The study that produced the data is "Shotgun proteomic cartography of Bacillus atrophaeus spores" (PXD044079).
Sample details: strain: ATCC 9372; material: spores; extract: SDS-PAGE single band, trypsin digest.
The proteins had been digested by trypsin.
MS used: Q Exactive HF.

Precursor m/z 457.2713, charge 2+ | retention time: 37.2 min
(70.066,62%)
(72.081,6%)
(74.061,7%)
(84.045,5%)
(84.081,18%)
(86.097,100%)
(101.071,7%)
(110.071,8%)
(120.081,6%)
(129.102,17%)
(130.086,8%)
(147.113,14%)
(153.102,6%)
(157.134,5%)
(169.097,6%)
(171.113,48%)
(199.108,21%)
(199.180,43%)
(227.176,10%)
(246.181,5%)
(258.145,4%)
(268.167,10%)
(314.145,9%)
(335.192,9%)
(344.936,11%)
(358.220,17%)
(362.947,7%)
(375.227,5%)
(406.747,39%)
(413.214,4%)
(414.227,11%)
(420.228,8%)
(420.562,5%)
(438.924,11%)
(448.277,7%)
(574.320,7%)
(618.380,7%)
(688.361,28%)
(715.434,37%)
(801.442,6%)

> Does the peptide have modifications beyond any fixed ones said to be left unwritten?
No, none.

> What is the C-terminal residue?
K (lysine).

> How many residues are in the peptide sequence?
9 residues long.

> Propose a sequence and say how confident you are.
- TPPAVISTK: 0.99

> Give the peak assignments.
86.097: imm. L/I, 70.066: imm. P, 171.113: a2, 406.747: y8++, 715.434: y7, 199.108: b2, 84.081: imm. K-NH3, 129.102: y1-H2O, 358.220: y7++, 147.113: y1, 268.167: a3, 335.192: y3, 130.086: y1-NH3, 448.277: y4, 74.061: a1, 618.380: y6, 72.081: imm. V, 169.097: internal-PA

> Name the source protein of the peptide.
Spore coat protein (BATR1942_14355, A0ABM5M180), residues 11 to 19.

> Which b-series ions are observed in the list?
b2.

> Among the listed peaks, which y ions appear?
y1, y3, y4, y6, y7 and y8.